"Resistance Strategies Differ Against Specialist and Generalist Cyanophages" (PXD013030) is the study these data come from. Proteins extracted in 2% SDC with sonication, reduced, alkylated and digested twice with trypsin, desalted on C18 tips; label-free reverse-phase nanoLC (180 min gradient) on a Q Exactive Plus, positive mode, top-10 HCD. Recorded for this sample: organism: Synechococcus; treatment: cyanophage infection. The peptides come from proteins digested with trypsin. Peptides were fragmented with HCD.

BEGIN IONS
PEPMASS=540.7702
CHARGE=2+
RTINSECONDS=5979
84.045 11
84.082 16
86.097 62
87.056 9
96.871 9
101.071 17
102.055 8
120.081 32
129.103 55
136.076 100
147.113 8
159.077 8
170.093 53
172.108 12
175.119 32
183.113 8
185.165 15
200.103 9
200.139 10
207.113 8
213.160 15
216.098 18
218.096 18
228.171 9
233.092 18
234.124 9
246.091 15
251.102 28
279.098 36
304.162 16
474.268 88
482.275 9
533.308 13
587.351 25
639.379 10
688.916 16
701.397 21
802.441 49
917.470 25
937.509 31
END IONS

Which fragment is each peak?
m/z 84.05: imm E-H2O
m/z 86.10: imm L/I
m/z 87.06: imm N
m/z 102.06: imm E
m/z 136.08: imm Y
m/z 175.12: y1+
m/z 216.10: internal-TN
m/z 251.10: a2+
m/z 279.10: b2+
m/z 304.16: y2+
m/z 474.27: y4+
m/z 587.35: y5+
m/z 701.40: y6+
m/z 802.44: y7+
m/z 917.47: y8+

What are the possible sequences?
YDTNIGIER
Confidence in the match: 99%

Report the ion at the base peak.
m/z 136.076 is due to imm Y, that is, the immonium ion of tyrosine.

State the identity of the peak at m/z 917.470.
m/z 917.470 is due to y8+, that is, the last 8 residues (DTNIGIER), charge 1+.